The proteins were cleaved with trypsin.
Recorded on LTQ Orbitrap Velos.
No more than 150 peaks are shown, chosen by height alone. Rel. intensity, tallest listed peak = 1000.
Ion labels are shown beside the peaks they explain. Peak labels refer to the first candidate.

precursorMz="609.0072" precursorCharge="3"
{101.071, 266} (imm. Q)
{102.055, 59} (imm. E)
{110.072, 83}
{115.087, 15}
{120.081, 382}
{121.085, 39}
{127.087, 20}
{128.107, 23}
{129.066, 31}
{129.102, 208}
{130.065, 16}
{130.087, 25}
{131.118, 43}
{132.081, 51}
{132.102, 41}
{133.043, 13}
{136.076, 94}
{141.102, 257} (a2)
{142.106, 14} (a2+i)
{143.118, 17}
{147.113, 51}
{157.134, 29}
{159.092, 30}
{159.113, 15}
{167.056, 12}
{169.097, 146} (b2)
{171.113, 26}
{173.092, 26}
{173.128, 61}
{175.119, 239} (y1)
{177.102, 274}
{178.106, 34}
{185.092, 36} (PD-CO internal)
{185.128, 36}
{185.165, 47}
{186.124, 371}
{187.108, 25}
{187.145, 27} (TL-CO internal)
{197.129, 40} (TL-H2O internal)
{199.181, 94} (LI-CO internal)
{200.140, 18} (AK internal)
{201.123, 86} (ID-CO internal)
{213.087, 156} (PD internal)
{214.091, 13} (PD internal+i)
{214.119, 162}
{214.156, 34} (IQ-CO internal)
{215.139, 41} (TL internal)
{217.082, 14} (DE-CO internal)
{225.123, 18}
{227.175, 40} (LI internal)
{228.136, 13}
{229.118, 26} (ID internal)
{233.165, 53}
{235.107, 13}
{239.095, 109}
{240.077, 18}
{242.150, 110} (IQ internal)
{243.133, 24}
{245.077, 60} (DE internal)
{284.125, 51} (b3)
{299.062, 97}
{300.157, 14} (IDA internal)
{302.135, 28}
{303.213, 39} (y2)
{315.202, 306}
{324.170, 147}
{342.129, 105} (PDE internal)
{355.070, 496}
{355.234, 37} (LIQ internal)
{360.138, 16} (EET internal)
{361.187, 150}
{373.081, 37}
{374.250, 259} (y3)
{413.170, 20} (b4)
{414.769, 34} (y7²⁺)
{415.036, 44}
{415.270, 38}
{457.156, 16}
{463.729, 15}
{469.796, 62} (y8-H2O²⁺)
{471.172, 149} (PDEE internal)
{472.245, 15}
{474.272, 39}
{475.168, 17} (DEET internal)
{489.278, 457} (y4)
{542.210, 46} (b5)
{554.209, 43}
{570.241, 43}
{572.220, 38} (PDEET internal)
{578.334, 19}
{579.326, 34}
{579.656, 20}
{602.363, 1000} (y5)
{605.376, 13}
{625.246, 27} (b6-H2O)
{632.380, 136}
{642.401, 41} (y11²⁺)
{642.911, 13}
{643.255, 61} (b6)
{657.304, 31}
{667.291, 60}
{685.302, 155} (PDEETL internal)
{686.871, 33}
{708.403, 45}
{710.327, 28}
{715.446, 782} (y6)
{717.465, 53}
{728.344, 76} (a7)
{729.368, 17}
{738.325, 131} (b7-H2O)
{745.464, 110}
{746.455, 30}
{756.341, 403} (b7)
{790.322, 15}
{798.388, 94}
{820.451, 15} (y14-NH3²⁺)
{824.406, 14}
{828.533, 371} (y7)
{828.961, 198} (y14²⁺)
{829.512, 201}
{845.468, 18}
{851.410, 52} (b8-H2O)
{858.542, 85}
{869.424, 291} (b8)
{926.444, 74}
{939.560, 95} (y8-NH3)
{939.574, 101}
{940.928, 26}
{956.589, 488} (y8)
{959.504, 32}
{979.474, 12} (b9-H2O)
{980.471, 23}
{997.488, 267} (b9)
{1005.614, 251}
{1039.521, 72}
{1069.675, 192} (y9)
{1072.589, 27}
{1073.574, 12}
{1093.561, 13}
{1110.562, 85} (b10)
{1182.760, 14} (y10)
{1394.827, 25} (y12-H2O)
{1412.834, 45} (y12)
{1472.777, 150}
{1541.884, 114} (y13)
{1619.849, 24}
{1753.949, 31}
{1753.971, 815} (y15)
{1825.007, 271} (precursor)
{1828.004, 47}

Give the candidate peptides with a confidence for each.
APDEETLIQLLIDAKR
Estimated probability: 99%

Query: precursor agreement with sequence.
The error is +0.3 ppm relative to the theoretical m/z of 609.0070.